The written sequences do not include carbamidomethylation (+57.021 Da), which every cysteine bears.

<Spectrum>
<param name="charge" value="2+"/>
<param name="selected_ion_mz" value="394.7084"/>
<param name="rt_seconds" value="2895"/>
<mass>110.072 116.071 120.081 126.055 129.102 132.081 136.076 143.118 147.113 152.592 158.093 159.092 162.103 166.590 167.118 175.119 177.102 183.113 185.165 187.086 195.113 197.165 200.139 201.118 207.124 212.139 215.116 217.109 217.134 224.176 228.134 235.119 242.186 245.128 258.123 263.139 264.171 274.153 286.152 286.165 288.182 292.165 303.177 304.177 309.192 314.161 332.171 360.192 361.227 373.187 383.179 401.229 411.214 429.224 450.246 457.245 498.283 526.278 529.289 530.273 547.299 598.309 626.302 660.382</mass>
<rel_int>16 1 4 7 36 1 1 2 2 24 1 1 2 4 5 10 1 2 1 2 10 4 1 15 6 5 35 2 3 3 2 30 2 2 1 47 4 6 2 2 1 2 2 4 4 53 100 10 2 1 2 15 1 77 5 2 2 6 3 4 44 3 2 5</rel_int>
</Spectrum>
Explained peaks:
- y2+ +PF, 263.139
- y3+ +P, 360.192
- y4+ +P, 457.245
- b2+ +HP, 235.119
- b3+ +P, 332.171
- b4+ +P, 429.224
- b4++, 215.116
- b5+ +P, 526.278
- y2-H2O+, 245.128
- b2-H2O+, 217.109
- b3-H2O+, 314.161
- b4-H2O+, 411.214
- a2+, 207.124
- a3+, 304.177
- a4+, 401.229
- a5+, 498.283
- internal PP-CO, 167.118
- internal PP, 195.113
- internal PPP, 292.165
- H immonium, 110.072
- F immonium, 120.081
Proposed peptide: HPPPPPF (fair)
Precursor neutral mass: 787.402 Da

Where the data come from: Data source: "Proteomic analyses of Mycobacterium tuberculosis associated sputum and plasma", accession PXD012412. Species in the dataset: Mycobacterium tuberculosis and Homo sapiens. Proteomic survey of sputum and blood plasma from people with active tuberculosis, latent tuberculosis and healthy individuals, aiming to find biomarkers that distinguish infection outcomes. Experimental condition: extract: FASP tryptic digest. Digest: trypsin. Acquisition: HCD on Q Exactive.